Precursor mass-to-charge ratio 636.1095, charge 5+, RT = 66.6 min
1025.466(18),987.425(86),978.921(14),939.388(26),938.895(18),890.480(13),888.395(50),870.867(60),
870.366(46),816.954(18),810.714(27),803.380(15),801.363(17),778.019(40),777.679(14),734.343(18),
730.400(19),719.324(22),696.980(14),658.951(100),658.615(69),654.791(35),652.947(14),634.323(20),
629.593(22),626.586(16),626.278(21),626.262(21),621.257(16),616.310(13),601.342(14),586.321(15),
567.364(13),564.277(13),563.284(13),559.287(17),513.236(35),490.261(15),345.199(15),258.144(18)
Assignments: 258.144 (SGI internal), 490.261 (b4), 513.236 (y8(2+)), 559.287 (b5-H2O), 616.310 (b6-H2O), 626.262 (y17(3+)), 626.278 (y10(2+)), 634.323 (b6), 654.791 (y11(2+)), 658.615 (y18(3+)), 658.951 (y18(3+) iso1), 777.679 (y21(3+)), 801.363 (y6), 810.714 (y22(3+)), 870.366 (y16(2+)), 870.867 (y16(2+) iso1), 888.395 (y7), 938.895 (y17(2+)), 978.921 (y18-NH3(2+)), 987.425 (y18(2+)), 1025.466 (y8)
Ranking: {"FLTQSGIVMLLPHGMDGAGPEHSSC[+57.0215]HIER": "probable"}
Modifications: carbamidomethylation on C25
Precursor mass error: +3.5 ppm
Share of listed intensity explained: 68%
Cleavages seen: 12 of 28
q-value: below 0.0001
Residues whose order the peaks leave open: F1-Q4, S5-G6, M9-L11, G14-A18, P20-E21, S24-R29

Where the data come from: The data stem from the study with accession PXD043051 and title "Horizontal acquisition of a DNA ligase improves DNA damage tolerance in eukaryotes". Organism of origin: Adineta vaga. Experimental condition: material: whole animal soluble protein extract. Protein digestion was performed with trypsin. Mass spectrometer: timsTOF Pro.